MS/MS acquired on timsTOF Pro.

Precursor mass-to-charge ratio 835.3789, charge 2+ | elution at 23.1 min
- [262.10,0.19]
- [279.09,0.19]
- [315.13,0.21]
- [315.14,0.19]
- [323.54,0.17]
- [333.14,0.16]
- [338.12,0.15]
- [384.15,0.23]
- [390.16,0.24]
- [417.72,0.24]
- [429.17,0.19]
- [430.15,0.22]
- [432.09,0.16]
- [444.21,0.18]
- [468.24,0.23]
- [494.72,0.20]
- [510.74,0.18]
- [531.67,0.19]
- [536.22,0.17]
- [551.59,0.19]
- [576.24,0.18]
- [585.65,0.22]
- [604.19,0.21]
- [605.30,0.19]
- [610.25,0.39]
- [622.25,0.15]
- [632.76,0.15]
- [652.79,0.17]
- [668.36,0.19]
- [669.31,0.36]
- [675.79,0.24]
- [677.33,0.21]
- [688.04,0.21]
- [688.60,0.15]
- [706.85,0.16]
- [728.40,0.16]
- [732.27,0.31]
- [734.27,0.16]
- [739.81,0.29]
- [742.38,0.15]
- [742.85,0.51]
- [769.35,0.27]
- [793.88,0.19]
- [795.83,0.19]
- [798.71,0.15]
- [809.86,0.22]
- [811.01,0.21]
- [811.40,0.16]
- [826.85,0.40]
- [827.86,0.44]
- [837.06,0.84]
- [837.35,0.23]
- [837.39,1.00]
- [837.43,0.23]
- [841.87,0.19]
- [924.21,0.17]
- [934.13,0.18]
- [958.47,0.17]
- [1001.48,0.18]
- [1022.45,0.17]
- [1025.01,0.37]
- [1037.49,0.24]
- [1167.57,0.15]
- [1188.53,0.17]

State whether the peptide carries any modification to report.
Modifications to report: none.

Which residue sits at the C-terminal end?
That is asparagine (N).

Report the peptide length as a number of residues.
Length: 16 residues.

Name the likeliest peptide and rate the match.
GEQNFGTGRLGYGAEN
Match probability: 99%

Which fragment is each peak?
262.10 = y2, 315.13 = b3, 333.14 = y3, 390.16 = y4, 429.17 = b4, 510.74 = y10-17(2+), 576.24 = b5, 610.25 = y6, 669.31 = b13(2+), 769.35 = b15(2+), 826.85 = p-17(2+), 1037.49 = y10

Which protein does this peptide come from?
Seed biotin-containing protein SBP65 (LOC101504303, A0A1S2XET4, Cicer arietinum), residues 168 to 183.

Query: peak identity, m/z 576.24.
m/z 576.24, ion b5, the first 5 residues (GEQNF), charge 1+.